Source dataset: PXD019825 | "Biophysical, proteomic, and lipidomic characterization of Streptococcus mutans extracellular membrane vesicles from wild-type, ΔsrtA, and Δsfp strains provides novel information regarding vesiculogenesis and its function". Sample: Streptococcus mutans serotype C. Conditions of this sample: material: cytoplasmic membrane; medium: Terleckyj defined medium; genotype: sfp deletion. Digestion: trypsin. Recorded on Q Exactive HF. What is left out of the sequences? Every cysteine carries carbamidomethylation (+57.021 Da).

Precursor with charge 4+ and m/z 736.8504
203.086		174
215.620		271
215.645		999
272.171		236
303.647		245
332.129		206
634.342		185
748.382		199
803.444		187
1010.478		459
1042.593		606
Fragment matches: 1010.478 is y8, 272.171 is y2, 748.382 is y6, 634.342 is y5
Peptide call: VIFTDGGQFLEDGSPEEIFDNPQHPR
Certainty: 0.60
Neutral mass: 2943.372 Da